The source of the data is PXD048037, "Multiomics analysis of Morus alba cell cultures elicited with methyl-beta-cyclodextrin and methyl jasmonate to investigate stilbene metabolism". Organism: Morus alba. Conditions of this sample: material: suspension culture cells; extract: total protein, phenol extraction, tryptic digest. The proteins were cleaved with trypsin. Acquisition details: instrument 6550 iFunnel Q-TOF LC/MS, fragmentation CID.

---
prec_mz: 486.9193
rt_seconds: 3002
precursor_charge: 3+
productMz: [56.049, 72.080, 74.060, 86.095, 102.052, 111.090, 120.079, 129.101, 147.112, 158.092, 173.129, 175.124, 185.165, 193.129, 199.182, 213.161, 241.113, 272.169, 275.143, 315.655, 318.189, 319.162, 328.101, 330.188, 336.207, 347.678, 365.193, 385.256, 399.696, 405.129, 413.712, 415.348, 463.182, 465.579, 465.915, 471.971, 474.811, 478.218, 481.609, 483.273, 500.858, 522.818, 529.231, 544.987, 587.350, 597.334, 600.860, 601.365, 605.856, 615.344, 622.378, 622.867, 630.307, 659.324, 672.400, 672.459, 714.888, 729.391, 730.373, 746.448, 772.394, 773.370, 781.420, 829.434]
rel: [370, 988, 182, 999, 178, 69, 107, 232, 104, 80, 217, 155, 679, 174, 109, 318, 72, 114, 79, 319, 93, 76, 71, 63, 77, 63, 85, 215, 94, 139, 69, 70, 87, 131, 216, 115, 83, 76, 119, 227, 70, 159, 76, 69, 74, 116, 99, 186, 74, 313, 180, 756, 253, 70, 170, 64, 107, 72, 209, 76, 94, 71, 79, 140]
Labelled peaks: 385.26 y3; 193.13 y3^2; 615.34 y5; 730.37 y6; 829.43 y7; 336.21 b3; 483.27 b4; 630.31 b5; 315.66 b5^2; 365.19 b6^2; 158.09 y1-NH3; 597.33 y5-H2O; 318.19 b3-H2O; 478.22 b8-H2O^2; 72.08 imm V; 74.06 imm T; 86.10 imm L/I; 120.08 imm F
Ranked matches:
1. HVVFM[Oxidation]VDETPIR | 0.99
Molecular formula: C65H103N17O19S
Calculated mass: 1457.7337 Da
Bond coverage: 6 of 11
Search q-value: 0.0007
Observed mass: 1457.736 Da
Order not fixed by the main ion series: H1-V3, E8-T9, P10-R12